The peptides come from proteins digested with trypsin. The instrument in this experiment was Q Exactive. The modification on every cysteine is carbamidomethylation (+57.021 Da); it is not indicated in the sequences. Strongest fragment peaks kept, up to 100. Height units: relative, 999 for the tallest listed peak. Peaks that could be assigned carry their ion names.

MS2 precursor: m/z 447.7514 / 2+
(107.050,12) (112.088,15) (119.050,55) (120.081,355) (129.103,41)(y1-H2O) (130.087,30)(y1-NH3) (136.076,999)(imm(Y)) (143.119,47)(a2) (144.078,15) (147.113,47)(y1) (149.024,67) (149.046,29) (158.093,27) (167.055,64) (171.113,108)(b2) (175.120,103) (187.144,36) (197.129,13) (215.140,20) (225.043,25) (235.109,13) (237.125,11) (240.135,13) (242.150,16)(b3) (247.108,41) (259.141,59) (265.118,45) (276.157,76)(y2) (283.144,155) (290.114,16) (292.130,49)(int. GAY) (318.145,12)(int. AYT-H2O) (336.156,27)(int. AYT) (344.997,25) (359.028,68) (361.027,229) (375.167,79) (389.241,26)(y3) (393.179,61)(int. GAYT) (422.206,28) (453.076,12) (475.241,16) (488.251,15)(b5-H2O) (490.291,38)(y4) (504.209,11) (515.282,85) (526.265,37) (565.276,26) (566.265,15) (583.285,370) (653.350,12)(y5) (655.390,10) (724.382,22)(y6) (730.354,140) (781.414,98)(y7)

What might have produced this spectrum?
1. LGAYTIEK	very high, 99%

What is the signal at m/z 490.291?
m/z 490.291 is labelled y4, which refers to the last 4 residues (TIEK), charge 1+.

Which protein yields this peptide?
Lipoprotein (HMPREF9195_00857, A0AA87NMN1, Treponema medium), residues 76 to 83.

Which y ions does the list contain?
y1, y2, y3, y4, y5, y6 and y7.